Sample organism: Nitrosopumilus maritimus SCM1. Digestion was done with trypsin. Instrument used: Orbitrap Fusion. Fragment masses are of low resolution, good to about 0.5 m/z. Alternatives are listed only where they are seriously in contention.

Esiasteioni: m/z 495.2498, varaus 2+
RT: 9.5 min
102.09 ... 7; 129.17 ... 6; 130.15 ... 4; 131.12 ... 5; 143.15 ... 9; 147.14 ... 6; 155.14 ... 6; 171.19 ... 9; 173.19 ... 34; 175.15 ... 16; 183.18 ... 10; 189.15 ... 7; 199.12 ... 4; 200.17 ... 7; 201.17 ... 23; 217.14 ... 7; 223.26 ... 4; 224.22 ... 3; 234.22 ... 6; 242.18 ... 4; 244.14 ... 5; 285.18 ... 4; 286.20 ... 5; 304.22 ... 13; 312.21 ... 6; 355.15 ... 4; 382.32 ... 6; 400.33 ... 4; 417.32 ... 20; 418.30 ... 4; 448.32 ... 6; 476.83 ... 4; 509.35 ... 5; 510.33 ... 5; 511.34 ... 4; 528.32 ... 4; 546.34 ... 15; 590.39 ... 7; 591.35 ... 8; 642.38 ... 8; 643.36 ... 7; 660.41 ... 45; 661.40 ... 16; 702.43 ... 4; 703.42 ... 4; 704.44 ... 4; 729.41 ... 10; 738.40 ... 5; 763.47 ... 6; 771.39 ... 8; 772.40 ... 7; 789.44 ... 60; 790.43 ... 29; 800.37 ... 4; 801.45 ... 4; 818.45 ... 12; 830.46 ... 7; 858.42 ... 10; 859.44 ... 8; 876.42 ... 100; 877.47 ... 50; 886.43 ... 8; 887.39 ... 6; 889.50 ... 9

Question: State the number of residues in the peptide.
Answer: 8 residues long.

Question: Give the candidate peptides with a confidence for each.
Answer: LSENELER (secure)

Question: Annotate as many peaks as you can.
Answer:
173.19 a2
175.15 y1
183.18 b2-H2O
201.17 b2
286.20 y2-H2O
304.22 y2
312.21 b3-H2O
400.33 y3-NH3
417.32 y3
418.30 y3 M+1
528.32 y4-H2O
546.34 y4
642.38 y5-H2O
660.41 y5
661.40 y5 M+1
771.39 y6-H2O
789.44 y6
790.43 y6 M+1
858.42 y7-H2O
876.42 y7
877.47 y7 M+1

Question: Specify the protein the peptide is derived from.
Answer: Glutamate dehydrogenase (Nmar_1312, A9A2G9), residues 123 to 130.

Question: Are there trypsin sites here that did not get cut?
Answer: Zero missed sites.

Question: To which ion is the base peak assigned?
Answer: The peak at m/z 876.42 belongs to y7, i.e. the last 7 residues (SENELER), charge 1+.

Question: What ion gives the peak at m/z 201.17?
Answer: You are looking at b2 at m/z 201.17, which corresponds to the first 2 residues (LS), charge 1+.